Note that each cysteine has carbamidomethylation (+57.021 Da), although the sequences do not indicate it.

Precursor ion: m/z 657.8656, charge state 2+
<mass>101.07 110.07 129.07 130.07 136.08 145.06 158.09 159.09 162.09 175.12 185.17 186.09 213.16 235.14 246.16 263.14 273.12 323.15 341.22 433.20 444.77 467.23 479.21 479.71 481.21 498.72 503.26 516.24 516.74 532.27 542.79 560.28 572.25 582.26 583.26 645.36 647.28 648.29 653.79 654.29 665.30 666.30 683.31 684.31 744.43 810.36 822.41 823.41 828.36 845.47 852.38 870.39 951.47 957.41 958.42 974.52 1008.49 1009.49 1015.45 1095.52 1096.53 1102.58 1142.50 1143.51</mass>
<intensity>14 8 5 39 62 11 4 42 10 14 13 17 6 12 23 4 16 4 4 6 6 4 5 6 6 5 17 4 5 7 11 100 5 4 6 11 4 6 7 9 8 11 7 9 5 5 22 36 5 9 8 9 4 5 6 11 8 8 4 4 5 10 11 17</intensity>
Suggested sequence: VLQETVLVEER
How sure: highly likely
Theoretical neutral mass: 1313.7191 Da
Explained intensity: 16%
Bond coverage: 8 of 10
Measured neutral mass: 1313.717 Da
Residues the ladder does not order: V1-L2
Fragment assignments: {"175.12": "y1", "101.07": "imm. Q", "185.17": "a2", "974.52": "y8", "542.79": "y9-H2O++", "645.36": "y5", "1102.58": "y9", "845.47": "y7", "532.27": "y4", "213.16": "b2", "433.20": "y3", "744.43": "y6", "341.22": "b3", "158.09": "y1-NH3"}

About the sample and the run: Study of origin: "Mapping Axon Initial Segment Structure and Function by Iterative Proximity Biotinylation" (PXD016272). Organism: Rattus norvegicus. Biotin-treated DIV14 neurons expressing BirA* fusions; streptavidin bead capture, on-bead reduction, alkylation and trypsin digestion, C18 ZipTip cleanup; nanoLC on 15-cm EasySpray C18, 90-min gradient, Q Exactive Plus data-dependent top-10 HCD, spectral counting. Sample details: strain: Sprague-Dawley; material: primary hippocampal neurons; extract: streptavidin pull-down of biotinylated proteins. The protease here was trypsin. The method of fragmentation was HCD.